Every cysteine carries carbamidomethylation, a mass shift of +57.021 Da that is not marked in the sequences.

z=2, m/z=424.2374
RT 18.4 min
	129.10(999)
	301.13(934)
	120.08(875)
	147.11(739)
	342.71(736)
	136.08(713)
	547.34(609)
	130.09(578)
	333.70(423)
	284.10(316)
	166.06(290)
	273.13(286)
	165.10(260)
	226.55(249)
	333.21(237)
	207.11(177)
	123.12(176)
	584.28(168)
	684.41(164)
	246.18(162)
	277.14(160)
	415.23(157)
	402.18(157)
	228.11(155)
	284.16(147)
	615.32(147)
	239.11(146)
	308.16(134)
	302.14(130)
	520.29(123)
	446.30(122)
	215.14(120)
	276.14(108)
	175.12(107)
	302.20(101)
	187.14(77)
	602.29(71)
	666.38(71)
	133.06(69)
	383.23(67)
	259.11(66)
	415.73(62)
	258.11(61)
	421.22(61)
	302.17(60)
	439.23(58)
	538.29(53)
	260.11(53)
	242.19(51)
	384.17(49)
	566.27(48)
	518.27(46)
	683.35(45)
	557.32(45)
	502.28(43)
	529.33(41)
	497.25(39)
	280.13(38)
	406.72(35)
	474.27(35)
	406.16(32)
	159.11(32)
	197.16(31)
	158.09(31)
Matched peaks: 129.10 y1-H2O+, 130.09 y1-NH3+, 136.08 imm. Y, 147.11 y1+, 215.14 y4-NH3++, 239.11 int HT, 246.18 y2+, 273.13 a2+, 301.13 b2+, 333.21 y3+, 333.70 y6-H2O++, 342.71 y6++, 384.17 b3-H2O+, 402.18 b3+, 415.23 precursor-H2O++, 415.73 precursor-NH3++, 439.23 int HTLS, 446.30 y4+, 497.25 b4-H2O+, 529.33 y5-H2O+, 547.34 y5+, 584.28 b5-H2O+, 602.29 b5+, 683.35 b6-H2O+, 684.41 y6+
Best candidate: YHTLSVK (0.99)
Modifications: none; Elemental formula: C39H62N10O11; Mass error: +0.3 ppm; Backbone bonds with an ion: 6 of 6; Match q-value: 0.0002; Source protein: DUF368 domain-containing protein (CBS1_03845, A0ABX5QRD2); Species: Fervidobacterium changbaicum; Order not shown by the fragments: none

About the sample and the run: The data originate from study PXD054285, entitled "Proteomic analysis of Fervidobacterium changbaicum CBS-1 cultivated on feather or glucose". Organism(s): Fervidobacterium changbaicum. Conditions of this sample: strain: CBS-1; genome: CP026721. Proteins were proteolysed with trypsin. The measurements were made on Orbitrap Exploris 480.